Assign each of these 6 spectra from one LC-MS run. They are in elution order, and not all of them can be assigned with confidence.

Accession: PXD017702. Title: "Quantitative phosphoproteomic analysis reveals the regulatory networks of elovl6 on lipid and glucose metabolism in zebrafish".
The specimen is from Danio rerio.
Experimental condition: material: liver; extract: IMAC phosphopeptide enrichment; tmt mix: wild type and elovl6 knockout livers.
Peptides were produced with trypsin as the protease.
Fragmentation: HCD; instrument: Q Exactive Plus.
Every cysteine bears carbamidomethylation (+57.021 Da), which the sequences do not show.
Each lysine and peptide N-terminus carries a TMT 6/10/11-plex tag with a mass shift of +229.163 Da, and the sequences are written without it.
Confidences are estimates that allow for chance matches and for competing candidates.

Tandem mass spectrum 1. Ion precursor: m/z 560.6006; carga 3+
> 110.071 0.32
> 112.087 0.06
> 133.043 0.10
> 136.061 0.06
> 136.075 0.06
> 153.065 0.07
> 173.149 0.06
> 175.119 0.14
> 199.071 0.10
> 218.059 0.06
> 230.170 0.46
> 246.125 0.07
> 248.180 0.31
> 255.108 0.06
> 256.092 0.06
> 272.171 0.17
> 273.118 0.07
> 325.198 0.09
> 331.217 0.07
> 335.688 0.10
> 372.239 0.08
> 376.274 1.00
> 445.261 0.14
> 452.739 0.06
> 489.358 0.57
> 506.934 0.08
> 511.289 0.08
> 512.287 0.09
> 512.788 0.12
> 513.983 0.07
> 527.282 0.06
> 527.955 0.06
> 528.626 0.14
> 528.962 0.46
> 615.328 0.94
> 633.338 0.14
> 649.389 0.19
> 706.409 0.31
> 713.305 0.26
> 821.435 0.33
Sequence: TNS[Phospho]M[Oxidation]TNGCLK (prob. 75%) or TNSM[Oxidation]T[Phospho]NGCLK (prob. 20%)
The doubt is over which residue is modified.
From protein: Sodium-dependent phosphate transporter 2 isoform X1 (slc20a2, A0AC58G7F3)
Measured neutral mass: 1678.780 Da
What each peak is (best match):
m/z 133.043: Imm-C(cam)
m/z 230.170: cleaved tag
m/z 255.108: int. TNG-H2O
m/z 273.118: int. TNG
m/z 325.198: y3^2
m/z 331.217: b1
m/z 376.274: y1
m/z 445.261: b2
m/z 452.739: y6-NH3^2
m/z 489.358: y2
m/z 649.389: y3
m/z 706.409: y4

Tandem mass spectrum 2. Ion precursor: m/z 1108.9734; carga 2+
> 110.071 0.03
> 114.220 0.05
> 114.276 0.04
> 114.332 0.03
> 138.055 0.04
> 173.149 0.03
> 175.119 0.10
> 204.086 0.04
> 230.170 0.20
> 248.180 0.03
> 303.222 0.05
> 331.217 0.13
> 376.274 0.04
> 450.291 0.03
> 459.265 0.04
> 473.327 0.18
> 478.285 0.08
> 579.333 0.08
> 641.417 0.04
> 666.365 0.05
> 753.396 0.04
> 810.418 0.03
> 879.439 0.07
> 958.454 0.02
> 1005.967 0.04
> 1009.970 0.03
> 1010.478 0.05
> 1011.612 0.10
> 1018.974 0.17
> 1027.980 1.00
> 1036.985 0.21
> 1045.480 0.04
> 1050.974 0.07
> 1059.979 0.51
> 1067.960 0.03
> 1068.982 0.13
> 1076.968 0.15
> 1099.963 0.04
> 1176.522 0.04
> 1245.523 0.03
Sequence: TFTSSGS[Phospho]MSGGM[Oxidation]GGGMGGGIR (prob. 50%) or TFTSSGS[Phospho]MSGGMGGGM[Oxidation]GGGIR (prob. 40%) or TFTSSGSMS[Phospho]GGMGGGM[Oxidation]GGGIR (prob. 5%)
The doubt is over which residue is modified.
From protein: Keratin 5 (krt5, F1QV31)
Measured neutral mass: 2215.932 Da
What each peak is (best match):
m/z 175.119: y1
m/z 230.170: cleaved tag
m/z 303.222: a1
m/z 331.217: b1
m/z 450.291: a2
m/z 459.265: y5
m/z 478.285: b2
m/z 579.333: b3
m/z 666.365: b4
m/z 753.396: b5
m/z 810.418: b6
m/z 879.439: b7-H3PO4
m/z 958.454: y12-CH4SO
m/z 1010.478: b8-H3PO4
m/z 1045.480: y13-CH4SO
m/z 1059.979: prec-H3PO4^2
m/z 1076.968: prec-CH4SO^2
m/z 1099.963: prec-H2O^2
m/z 1176.522: y14-CH4SO

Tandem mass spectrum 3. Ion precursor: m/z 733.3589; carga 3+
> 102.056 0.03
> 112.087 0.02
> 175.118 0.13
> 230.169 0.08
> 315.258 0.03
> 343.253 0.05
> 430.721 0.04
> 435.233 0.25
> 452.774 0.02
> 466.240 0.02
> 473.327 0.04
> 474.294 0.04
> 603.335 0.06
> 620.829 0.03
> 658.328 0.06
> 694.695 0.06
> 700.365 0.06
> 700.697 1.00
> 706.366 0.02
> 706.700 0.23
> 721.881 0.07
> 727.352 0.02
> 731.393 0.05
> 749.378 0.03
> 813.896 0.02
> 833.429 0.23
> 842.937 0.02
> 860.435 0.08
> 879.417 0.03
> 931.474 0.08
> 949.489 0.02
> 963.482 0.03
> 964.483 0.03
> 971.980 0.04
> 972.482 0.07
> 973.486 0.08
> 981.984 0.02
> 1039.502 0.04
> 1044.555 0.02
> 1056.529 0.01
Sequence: LMEQEALGGAGRPGS[Phospho]PYR (prob. 99%)
Modifications: phosphorylation on S15
Cleavages seen: 10 of 17
From protein: Nuclear receptor corepressor 1 isoform X1 (ncor1, A0A8M3B2M9)
Measured neutral mass: 2197.055 Da
Residues the ladder does not order: G8-R12, P13-S15, P16-Y17
What each peak is:
m/z 102.056: Imm-E
m/z 112.087: Imm-R-NH3
m/z 175.118: y1
m/z 230.169: cleaved tag
m/z 315.258: a1
m/z 343.253: b1
m/z 435.233: y3
m/z 474.294: b2
m/z 603.335: b3
m/z 620.829: y13-H3PO4^2
m/z 658.328: y6-H3PO4
m/z 700.697: prec-H3PO4^3
m/z 721.881: b12^2
m/z 727.352: prec-H2O^3
m/z 731.393: b4
m/z 749.378: y15-H3PO4^2
m/z 813.896: y16-H3PO4^2
m/z 833.429: b15-H3PO4^2
m/z 860.435: b5
m/z 879.417: y17-H3PO4^2
m/z 931.474: b6
m/z 963.482: b17-H3PO4^2
m/z 1044.555: b7
m/z 1056.529: y11-H3PO4

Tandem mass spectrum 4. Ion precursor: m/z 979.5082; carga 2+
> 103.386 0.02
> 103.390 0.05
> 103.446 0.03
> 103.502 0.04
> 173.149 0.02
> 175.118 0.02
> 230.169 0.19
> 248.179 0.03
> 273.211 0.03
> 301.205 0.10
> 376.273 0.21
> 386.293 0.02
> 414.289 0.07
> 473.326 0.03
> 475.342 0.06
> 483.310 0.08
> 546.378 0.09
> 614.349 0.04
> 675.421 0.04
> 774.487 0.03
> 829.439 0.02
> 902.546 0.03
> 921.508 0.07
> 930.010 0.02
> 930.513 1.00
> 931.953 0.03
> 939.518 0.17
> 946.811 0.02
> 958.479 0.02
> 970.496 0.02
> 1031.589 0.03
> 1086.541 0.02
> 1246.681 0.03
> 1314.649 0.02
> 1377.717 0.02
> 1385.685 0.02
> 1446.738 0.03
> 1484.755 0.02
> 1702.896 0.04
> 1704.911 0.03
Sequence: ALS[Phospho]MSQEQVEAVK (prob. 99%)
Modifications: phosphorylation on S3
Cleavages seen: 11 of 12
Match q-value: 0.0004
From protein: Nuclear receptor-binding protein 2 (nrbp2b, A0A8M9PXK2)
Measured neutral mass: 1957.002 Da
Residues the ladder does not order: S5-Q6
What each peak is:
m/z 230.169: cleaved tag
m/z 273.211: a1
m/z 301.205: b1
m/z 376.273: y1
m/z 386.293: a2
m/z 414.289: b2
m/z 475.342: y2
m/z 483.310: b3-H3PO4
m/z 546.378: y3
m/z 614.349: b4-H3PO4
m/z 675.421: y4
m/z 774.487: y5
m/z 829.439: b6-H3PO4
m/z 902.546: y6
m/z 930.513: prec-H3PO4^2
m/z 958.479: b7-H3PO4
m/z 970.496: prec-H2O^2
m/z 1031.589: y7
m/z 1086.541: b8-H3PO4
m/z 1246.681: y9
m/z 1314.649: b10-H3PO4
m/z 1377.717: y10
m/z 1385.685: b11-H3PO4
m/z 1446.738: y11-H3PO4
m/z 1484.755: b12-H3PO4

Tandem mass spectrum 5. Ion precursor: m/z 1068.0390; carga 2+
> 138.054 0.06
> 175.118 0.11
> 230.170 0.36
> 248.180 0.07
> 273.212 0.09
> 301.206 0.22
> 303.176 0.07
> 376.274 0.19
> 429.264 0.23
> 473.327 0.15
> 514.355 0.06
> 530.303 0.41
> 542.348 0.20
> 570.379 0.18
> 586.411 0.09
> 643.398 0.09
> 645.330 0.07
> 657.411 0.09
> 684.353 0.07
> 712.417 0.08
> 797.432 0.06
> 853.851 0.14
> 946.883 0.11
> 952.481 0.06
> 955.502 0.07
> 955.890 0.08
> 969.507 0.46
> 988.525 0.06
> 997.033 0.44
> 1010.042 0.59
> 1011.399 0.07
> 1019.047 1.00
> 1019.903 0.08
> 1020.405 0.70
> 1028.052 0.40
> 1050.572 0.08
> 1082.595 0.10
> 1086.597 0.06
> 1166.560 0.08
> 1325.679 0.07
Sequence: AQLTS[Phospho]NEIPQVDLNQR (prob. 95%)
Modifications: phosphorylation on S5
Cleavages seen: 11 of 15
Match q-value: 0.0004
From protein: Prosaposin (psap, E7FCT1)
Measured neutral mass: 2134.063 Da
Residues the ladder does not order: N6-E7, P9-V11, L13-N14
What each peak is:
m/z 175.118: y1
m/z 230.170: cleaved tag
m/z 273.212: a1
m/z 301.206: b1
m/z 303.176: y2
m/z 429.264: b2
m/z 514.355: a3
m/z 530.303: y4
m/z 542.348: b3
m/z 643.398: b4
m/z 645.330: y5
m/z 712.417: b5-H3PO4
m/z 952.481: y8-NH3
m/z 955.502: b7-H3PO4
m/z 969.507: y8
m/z 1019.047: prec-H3PO4^2
m/z 1082.595: y9
m/z 1166.560: b8
m/z 1325.679: y11

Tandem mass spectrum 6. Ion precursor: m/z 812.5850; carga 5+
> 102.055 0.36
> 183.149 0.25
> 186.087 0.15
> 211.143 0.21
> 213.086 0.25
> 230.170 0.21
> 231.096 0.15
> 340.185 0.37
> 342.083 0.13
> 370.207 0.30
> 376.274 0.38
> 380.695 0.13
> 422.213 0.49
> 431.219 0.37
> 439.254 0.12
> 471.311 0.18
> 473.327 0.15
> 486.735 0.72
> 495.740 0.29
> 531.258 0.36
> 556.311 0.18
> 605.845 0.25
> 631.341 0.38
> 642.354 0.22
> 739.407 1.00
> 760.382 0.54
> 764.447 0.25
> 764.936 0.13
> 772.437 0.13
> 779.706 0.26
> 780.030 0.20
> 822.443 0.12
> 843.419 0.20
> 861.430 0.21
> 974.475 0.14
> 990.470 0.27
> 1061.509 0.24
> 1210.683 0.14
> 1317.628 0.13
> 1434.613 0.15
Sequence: ALGCETEAAGQPLEVEEGKVPS[Phospho]STCT[Phospho]PPSSPVR (prob. 35%) or ALGCETEAAGQPLEVEEGKVPSS[Phospho]TCT[Phospho]PPSSPVR (prob. 35%) or ALGCETEAAGQPLEVEEGKVPSST[Phospho]CT[Phospho]PPSSPVR (prob. 10%) or something else (prob. 20%)
The doubt is over which residue is modified.
From protein: Alpha-adducin (add1, A0A8M9PQG8)
Measured neutral mass: 4057.889 Da
What each peak is (best match):
m/z 102.055: Imm-E
m/z 230.170: cleaved tag
m/z 340.185: int. PLE
m/z 370.207: y7^2
m/z 439.254: int. PLEV
m/z 471.311: b3
m/z 631.341: b4
m/z 642.354: y6
m/z 739.407: y7
m/z 760.382: b5
m/z 822.443: y8-H3PO4
m/z 843.419: b6-H2O
m/z 861.430: b6
m/z 974.475: y16-H3PO4^2
m/z 990.470: b7
m/z 1061.509: b8
m/z 1317.628: b11
m/z 1434.613: y13-H3PO4